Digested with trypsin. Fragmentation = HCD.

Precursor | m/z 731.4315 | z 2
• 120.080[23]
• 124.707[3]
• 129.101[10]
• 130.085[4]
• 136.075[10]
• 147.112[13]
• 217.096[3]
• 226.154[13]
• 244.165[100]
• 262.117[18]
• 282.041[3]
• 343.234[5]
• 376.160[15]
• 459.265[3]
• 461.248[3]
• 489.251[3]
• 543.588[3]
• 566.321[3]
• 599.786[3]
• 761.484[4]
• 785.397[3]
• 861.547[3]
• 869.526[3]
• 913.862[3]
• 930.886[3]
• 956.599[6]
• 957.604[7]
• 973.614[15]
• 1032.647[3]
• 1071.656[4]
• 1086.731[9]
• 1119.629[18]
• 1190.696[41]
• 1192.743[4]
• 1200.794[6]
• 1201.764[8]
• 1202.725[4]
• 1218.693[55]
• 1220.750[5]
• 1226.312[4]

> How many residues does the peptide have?
12 residues.

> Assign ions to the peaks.
imm. F = 120.08, y1-H2O = 129.10, y1-NH3 = 130.09, imm. Y = 136.08, y1 = 147.11, y2-H2O = 226.15, y2 = 244.17, b2 = 262.12, y3 = 343.23, b3 = 376.16, y8 = 973.61, b9 = 1119.63, a10 = 1190.70, b10 = 1218.69

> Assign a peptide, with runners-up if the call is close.
FNNILVRVYVPK
Reliability: almost certain, 99%

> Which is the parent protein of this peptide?
Arylacetamide deacetylase (AADAC, P22760), residues 86 to 97.